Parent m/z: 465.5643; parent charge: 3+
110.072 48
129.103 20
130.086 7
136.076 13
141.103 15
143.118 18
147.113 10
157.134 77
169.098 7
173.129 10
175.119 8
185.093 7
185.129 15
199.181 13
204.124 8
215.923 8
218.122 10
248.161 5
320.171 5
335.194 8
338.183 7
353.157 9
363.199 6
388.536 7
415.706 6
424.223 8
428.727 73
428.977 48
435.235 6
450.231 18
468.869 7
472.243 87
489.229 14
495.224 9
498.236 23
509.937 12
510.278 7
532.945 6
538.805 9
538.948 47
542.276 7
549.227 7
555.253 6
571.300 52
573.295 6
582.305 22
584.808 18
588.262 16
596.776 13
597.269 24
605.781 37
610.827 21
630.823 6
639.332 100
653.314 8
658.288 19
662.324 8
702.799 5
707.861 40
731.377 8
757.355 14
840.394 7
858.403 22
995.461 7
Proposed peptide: ALTNHTVYC(+57.02)STK
Assignment confidence: very strong, 99%
PTMs: carbamidomethylation on C9 | Backbone bonds with an ion: 11 of 11 | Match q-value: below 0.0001 | Protein: L-xylulose reductase (Dcxr, Q91X52) | Organism: Mus musculus | Observed mass: 1393.671 Da | Residues whose order the peaks leave open: none
Identified fragments: 110.072 = immonium H; 129.103 = y(1)-H2O; 130.086 = y(1)-NH3; 136.076 = immonium Y; 147.113 = y(1); 157.134 = a(2); 185.129 = b(2); 248.161 = y(2); 320.171 = internal-HTV-H2O; 335.194 = y(3); 338.183 = internal-HTV; 353.157 = internal-TNH; 489.229 = y(8)-H2O 2+; 495.224 = y(4); 498.236 = y(8) 2+; 555.253 = y(9) 2+; 596.776 = y(10)-H2O 2+; 597.269 = y(10)-NH3 2+; 605.781 = y(10) 2+; 653.314 = y(11)-H2O 2+; 658.288 = y(5); 662.324 = y(11) 2+; 757.355 = y(6); 840.394 = y(7)-H2O; 858.403 = y(7); 995.461 = y(8)

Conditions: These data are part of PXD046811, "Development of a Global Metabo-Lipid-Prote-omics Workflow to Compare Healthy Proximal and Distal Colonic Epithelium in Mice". Taxonomy: Mus musculus. Sample details: genotype: wild type; health: healthy. Proteolytic enzyme: trypsin. MS/MS on Q Exactive HF-X, fragmentation by HCD.